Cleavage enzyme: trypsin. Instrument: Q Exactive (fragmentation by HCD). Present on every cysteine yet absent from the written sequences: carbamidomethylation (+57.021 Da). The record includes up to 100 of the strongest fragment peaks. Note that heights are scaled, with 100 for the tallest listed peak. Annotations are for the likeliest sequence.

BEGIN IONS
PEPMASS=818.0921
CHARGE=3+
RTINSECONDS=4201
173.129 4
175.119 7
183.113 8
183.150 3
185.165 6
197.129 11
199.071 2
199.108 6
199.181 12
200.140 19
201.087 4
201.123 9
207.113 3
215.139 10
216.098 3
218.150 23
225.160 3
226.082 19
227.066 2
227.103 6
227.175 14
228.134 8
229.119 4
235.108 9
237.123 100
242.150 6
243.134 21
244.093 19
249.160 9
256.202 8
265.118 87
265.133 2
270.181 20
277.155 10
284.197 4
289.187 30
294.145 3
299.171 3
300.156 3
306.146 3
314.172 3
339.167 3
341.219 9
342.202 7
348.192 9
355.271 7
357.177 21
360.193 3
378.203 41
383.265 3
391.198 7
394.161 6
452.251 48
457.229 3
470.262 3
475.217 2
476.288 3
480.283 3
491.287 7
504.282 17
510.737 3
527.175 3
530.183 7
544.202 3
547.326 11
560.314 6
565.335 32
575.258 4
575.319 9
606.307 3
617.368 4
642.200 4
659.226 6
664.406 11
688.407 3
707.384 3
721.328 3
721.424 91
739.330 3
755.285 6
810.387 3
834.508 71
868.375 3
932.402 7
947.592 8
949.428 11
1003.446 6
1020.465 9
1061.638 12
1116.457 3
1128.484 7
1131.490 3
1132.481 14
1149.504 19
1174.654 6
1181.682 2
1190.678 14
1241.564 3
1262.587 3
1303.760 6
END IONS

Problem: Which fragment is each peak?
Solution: y_2 +AK = 218.150 | y_3 +A = 289.187 | y_4 +Y = 452.251 | y_5 +I = 565.335 | y_6 +V = 664.406 | y_7 +G = 721.424 | y_8 +L = 834.508 | y_9 +L = 947.592 | y_10 +N = 1061.638 | y_11 +E = 1190.678 | y_12 +I = 1303.760 | b_2 +TY = 265.118 | b_3 +L = 378.203 | b_4 +L = 491.287 | b_5 +D = 606.307 | b_8 +DNN = 949.428 | b_9 +A = 1020.465 | b_10 +E = 1149.504 | b_11 +I = 1262.587 | y_2-18 = 200.140 | y_2-17 = 201.123 | b_3-18 = 360.193 | b_8-17 = 932.402 | b_9-17 = 1003.446 | b_10-18 = 1131.490 | b_10-17 = 1132.481 | a_2 = 237.123 | internal LL-28 = 199.181 | internal AE = 201.087 | internal YA-28 = 207.113 | internal EI-28 = 215.139 | internal EN-28 = 216.098 | internal EN-18 = 226.082 | internal LL = 227.175 | internal NL = 228.134 | internal LD = 229.119 | internal YA = 235.108 | internal EI = 243.134 | internal EN = 244.093 | internal YL-28 = 249.160 | internal LGV = 270.181 | internal YL = 277.155 | internal LLG = 284.197 | internal YAA = 306.146 | internal AEI = 314.172 | internal IEN-18 = 339.167 | internal NLL = 341.219 | internal LLD = 342.202 | internal IYA = 348.192 | internal IEN = 357.177 | internal LLGV = 383.265 | internal LLDD = 457.229 | internal IENL = 470.262

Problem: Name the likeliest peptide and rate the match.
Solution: TYLLDDNNAEIENLLGVIYAAK, firm, 99%

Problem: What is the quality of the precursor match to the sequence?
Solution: A theoretical m/z of 818.0917 puts the error at +0.5 ppm.

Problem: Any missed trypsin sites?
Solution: No, none.